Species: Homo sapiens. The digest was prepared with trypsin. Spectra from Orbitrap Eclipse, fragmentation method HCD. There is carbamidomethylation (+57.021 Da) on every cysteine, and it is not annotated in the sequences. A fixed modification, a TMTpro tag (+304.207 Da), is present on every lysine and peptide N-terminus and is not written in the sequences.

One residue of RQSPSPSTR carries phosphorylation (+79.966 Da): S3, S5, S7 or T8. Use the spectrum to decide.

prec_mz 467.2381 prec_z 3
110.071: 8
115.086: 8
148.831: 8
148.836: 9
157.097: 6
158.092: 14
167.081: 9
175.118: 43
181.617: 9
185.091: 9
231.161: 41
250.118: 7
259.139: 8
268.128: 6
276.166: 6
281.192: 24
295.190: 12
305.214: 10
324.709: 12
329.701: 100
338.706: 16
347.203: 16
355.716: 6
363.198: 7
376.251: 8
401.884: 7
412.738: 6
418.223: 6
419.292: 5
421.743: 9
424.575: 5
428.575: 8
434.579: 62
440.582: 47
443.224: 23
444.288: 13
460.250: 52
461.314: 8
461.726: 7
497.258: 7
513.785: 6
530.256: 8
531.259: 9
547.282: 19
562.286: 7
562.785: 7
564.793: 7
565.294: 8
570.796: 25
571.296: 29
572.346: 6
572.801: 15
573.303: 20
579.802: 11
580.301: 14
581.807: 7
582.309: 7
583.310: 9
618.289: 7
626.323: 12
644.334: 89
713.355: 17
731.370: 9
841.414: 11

y5+ at 547.282 and y6+ at 644.334 can be matched with the modification on S3, but not with it on S5. What is seen for y4+ at 460.250, y5+ at 547.282 and y6+ at 644.334 fits S3 and does not fit S7. y4+ at 460.250, y5+ at 547.282 and y6+ at 644.334 can be matched with the modification on S3, but not with it on T8. S3 is the modified position, so the peptide reads RQS(+79.97)PSPSTR.

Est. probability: 0.99
Assigned peaks: 175.118: y1+ +R, 276.166: y2+ +T, 363.198: y3+ +S, 460.250: y4+ +P, 547.282: y5+ +S, 644.334: y6+ +P, 461.314: b1+ +R, 231.161: b1++, 295.190: b2++ +Q, 158.092: y1-NH3+, 259.139: y2-NH3+, 443.224: y4-NH3+, 530.256: y5-NH3+, 626.323: y6-H2O+, 713.355: y7-H3PO4+, 841.414: y8-H3PO4+, 572.346: b2-NH3+, 329.701: b3-H3PO4++, 421.743: b5-H3PO4++, 461.726: b5-H2O++, 513.785: b7-H3PO4++, 434.579: prec-H3PO4+++, 157.097: PS-CO internal, 167.081: PS-H2O internal, 185.091: PS internal, 305.214: whole tag